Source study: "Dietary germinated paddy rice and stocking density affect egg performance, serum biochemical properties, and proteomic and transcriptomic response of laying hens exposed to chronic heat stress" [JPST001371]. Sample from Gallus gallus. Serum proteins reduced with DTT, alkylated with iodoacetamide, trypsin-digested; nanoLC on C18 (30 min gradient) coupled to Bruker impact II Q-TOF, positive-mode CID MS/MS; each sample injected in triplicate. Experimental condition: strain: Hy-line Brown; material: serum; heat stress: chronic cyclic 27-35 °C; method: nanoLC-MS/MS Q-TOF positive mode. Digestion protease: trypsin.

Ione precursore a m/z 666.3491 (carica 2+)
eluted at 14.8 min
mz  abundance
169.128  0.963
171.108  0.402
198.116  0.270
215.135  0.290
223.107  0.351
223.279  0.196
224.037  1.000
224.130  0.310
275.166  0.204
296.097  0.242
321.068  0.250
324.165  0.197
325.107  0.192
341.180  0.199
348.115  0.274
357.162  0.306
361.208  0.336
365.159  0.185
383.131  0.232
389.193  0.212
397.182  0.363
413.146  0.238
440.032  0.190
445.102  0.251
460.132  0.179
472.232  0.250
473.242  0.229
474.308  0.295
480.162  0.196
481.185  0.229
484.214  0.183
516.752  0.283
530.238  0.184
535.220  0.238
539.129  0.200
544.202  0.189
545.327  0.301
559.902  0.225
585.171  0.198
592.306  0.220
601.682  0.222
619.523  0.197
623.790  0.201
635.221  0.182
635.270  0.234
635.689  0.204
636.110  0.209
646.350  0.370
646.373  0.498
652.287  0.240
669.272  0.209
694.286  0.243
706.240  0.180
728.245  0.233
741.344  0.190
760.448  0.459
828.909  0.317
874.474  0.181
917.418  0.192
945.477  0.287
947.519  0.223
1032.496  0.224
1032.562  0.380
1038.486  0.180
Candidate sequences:
1. LGESADLTAISVR, high
PTMs: none
Calculated mass: 1330.7092 Da
Intensity explained: 12%
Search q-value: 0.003
From protein: Vitellogenin 3 (VTG3, A0A8V0ZF17)
Protein's organism: Gallus gallus
Order not fixed by the main ion series: L1-G2, S4-A5, D6-L7, A9-I10, S11-R13
Assignments:
m/z 361.21: y3
m/z 545.33: y5
m/z 646.37: y6
m/z 874.47: y8
m/z 1032.56: y10
m/z 171.11: b2